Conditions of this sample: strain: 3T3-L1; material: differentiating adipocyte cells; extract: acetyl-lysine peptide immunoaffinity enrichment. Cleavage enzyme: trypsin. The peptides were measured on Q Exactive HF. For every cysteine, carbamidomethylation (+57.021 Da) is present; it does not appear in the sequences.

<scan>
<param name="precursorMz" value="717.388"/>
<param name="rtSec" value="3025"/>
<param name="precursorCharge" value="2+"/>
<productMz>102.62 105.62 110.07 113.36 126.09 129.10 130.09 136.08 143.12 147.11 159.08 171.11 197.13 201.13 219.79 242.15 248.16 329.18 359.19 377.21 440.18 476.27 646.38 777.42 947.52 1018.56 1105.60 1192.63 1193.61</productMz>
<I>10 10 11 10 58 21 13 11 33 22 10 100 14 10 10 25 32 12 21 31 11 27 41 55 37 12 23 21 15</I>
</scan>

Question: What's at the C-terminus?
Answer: K, lysine.

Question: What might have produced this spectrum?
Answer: VAASSAK[Acetyl]MGLVETK (99%)

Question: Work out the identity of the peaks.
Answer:
171.11 b2
126.09 immonium K(ac)-NH3
777.42 y7
646.38 y6
947.52 y8
143.12 a2
248.16 y2
377.21 y3
476.27 y4
242.15 b3
1105.60 y10
147.11 y1
129.10 y1-H2O
1192.63 y11
359.19 y3-H2O
130.09 y1-NH3
1018.56 y9
329.18 b4
159.08 internal AS